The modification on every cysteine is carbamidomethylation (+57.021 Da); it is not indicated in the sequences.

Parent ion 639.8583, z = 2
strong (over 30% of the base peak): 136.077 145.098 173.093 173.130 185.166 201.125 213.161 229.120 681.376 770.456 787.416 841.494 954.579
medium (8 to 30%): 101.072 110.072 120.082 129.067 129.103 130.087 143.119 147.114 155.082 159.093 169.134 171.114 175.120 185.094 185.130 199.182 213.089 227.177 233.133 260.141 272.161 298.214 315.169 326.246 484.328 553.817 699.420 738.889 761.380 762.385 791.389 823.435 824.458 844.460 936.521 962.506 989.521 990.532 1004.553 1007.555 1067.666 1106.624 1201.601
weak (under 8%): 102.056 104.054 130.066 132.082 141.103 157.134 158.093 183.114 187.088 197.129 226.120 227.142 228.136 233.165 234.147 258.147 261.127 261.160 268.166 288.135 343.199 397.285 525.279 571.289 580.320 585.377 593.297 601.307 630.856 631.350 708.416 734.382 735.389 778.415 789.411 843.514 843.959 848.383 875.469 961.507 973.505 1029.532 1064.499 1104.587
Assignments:
- 101.07: Q immonium
- 129.10: y1-18
- 130.09: y1-17
- 145.10: a2
- 147.11: y1
- 155.08: b2-18
- 173.09: b2
- 258.15: y2-17
- 272.16: b3
- 343.20: b4
- 553.82: y10^2+
- 593.30: b6
- 630.86: prec-18^2+
- 631.35: prec-17^2+
- 823.44: y7
- 936.52: y8
- 990.53: y9-17
- 1004.55: b10
- 1007.56: y9
- 1106.62: y10
Best match: TAVALDAILNQK and a sodium ion in place of a proton (+21.982 Da), position not fixed by the fragments
Reliability: 0.90
Species: Candida albicans; Measured neutral mass: 1277.702 Da

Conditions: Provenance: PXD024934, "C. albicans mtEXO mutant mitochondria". Organism of origin: Candida albicans. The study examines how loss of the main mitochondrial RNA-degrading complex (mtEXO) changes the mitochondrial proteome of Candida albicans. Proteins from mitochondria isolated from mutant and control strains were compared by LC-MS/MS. Sample details: material: isolated mitochondria; extract: FASP trypsin digest. Protease for the digest: trypsin. The mass spectrometer used was LTQ Orbitrap Elite, with HCD as the fragmentation method.